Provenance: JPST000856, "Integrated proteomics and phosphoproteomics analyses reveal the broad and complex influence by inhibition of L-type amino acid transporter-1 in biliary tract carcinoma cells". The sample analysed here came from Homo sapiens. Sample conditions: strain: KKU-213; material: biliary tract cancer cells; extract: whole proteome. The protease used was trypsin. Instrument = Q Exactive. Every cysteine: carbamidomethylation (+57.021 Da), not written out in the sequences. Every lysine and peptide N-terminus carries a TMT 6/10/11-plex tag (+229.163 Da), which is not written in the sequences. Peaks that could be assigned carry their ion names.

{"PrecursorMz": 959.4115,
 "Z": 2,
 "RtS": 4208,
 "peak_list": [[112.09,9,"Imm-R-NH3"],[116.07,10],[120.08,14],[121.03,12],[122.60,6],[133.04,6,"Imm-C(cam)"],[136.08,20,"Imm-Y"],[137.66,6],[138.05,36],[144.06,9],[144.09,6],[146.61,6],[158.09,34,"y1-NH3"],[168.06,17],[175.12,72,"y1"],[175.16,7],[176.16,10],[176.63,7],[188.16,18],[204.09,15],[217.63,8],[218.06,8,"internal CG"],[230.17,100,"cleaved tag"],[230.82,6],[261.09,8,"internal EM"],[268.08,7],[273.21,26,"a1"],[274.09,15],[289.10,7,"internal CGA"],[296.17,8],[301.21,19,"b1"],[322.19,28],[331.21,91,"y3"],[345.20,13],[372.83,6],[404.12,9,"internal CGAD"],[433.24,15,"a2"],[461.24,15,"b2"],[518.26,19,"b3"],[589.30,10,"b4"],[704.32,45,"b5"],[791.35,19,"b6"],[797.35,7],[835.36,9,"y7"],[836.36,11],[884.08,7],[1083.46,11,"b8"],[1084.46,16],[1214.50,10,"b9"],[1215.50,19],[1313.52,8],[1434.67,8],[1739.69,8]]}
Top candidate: ACGADSYEMEEDGVR
Confidence in the match: very high, 99%
Theoretical neutral mass: 1916.8083 Da
Mass error: +0.1 ppm
Intensity explained: 61%
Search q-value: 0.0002
Neutral mass: 1916.808 Da